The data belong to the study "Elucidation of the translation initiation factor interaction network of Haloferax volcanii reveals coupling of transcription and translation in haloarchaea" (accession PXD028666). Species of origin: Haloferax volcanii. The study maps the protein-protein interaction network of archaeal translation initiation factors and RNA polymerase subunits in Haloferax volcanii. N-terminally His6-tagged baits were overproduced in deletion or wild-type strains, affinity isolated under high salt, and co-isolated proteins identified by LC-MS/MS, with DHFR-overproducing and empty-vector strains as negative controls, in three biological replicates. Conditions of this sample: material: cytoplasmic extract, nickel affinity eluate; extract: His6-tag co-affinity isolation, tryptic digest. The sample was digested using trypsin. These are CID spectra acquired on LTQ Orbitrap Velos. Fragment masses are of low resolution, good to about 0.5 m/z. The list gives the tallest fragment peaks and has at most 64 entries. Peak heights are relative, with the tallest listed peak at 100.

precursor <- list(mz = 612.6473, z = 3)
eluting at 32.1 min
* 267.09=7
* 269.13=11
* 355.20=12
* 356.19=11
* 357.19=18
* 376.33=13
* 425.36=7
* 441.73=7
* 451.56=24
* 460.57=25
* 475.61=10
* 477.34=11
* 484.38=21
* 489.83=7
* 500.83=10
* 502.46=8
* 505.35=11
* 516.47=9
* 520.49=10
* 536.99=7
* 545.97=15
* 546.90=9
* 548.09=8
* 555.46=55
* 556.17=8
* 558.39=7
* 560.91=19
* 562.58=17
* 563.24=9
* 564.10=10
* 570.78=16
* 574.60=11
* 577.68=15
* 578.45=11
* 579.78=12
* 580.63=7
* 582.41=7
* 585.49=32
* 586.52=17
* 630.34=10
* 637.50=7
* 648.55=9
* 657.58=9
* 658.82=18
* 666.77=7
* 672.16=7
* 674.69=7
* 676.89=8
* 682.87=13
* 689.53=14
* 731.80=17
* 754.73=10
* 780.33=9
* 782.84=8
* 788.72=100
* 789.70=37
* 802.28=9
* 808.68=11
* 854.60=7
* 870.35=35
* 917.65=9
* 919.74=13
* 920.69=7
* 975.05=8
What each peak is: none
Proposed peptide: unknown